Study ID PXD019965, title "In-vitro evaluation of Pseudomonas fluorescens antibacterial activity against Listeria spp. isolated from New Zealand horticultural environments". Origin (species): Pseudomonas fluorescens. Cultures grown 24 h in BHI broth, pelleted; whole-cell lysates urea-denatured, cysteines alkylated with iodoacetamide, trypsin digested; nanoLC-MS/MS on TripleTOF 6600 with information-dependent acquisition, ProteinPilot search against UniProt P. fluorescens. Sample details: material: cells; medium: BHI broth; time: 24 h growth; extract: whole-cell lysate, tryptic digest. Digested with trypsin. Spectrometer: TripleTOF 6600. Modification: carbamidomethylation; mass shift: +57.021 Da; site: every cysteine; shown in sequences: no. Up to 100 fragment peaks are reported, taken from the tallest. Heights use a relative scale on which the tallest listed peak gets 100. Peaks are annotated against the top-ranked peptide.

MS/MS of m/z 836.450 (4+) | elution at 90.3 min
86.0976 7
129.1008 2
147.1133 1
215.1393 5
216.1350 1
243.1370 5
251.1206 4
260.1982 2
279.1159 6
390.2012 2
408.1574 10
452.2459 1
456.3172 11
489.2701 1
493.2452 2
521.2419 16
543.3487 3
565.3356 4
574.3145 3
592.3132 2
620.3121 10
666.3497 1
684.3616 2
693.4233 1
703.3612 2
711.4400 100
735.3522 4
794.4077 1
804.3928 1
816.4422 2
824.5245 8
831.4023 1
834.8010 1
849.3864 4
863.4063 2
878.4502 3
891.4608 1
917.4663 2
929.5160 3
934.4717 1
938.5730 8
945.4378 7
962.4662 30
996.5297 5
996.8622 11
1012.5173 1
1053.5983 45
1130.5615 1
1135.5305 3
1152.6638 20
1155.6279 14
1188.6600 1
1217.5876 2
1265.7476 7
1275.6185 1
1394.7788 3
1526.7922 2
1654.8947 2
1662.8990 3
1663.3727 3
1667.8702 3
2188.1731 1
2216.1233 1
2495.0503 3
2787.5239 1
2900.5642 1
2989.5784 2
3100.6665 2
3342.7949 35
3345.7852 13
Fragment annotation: 147.11 -> y1 +K; 260.20 -> y2 +L; 574.31 -> y6; 703.36 -> y7 +E; 816.44 -> y8 +L; 929.52 -> y9 +L; 1155.63 -> y11 +PE; 2900.56 -> y27; 996.53 -> y28 3+ +S; 3100.67 -> y29 +I; 243.14 -> b2 +EL; 2188.17 -> b20; 215.14 -> a2; 3342.79 -> precursor; 86.10 -> imm L/I; 996.86 -> y28 3+ isotope
Best match: ELISNASDAVDKLRFEALSKPELLEGGAELK, 90%
Elemental formula: C147H244N38O50
Theoretical neutral mass: 3341.7719 Da
Share of listed intensity explained: 21%
Protein's organism: Pseudomonas fluorescens
Neutral mass: 3341.771 Da
Order not shown by the fragments: E1-L2, N5-K20, P21-E22, G26-E29
Probably mixed in: MFELVDNIPASPVIK [z=2] - 279.12 -> b2; 408.16 -> b3; 456.32 -> y4; 521.24 -> b4; 543.35 -> y5; 620.31 -> b5; 711.44 -> y7; 824.52 -> y8; 849.39 -> b7; 938.57 -> y9; 962.47 -> b8; 1053.60 -> y10; 1130.56 -> b10; 1152.66 -> y11; 1217.59 -> b11; 1265.75 -> y12; 1526.79 -> b14